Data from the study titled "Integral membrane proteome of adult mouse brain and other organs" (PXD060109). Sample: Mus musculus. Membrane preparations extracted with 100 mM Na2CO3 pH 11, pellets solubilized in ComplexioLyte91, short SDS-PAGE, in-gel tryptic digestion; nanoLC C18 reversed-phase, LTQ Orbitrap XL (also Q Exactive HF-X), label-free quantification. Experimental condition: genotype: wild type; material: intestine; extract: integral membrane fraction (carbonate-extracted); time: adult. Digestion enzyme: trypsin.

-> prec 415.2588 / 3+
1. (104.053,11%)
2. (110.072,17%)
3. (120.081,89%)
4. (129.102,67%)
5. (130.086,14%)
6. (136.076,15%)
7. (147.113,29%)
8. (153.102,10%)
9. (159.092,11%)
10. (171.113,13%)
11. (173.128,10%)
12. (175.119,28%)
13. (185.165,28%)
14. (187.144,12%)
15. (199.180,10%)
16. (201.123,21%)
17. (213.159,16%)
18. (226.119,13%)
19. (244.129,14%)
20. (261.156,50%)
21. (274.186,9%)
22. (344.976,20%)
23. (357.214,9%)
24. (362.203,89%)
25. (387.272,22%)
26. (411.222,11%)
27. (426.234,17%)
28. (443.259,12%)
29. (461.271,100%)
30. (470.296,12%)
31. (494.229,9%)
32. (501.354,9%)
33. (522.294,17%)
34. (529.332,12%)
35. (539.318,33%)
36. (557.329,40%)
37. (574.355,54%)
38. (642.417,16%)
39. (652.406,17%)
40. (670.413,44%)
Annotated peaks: 461.27 (y_4), 362.20 (y_3), 129.10 (y_1-H2O), 574.36 (y_5), 261.16 (y_2), 670.41 (b_6), 557.33 (b_5), 539.32 (b_5-H2O), 147.11 (y_1), 185.17 (internal IV-CO), 201.12 (internal LS), 652.41 (b_6-H2O), 642.42 (a_6), 213.16 (internal IV), 130.09 (y_1-NH3), 244.13 (y_2-NH3), 529.33 (a_5), 470.30 (b_4), 443.26 (y_4-H2O), 173.13 (internal LS-CO), 357.21 (b_3)
Best hit: KLDLSIIVTNK (high)
Modifications: none
Mass error: -0.1 ppm
Share of listed intensity explained: 67%
Backbone bonds with an ion: 8 of 10
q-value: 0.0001
Protein: Desmoglein-2 (Dsg2, O55111)
Protein's organism: Mus musculus
Precursor neutral mass: 1242.755 Da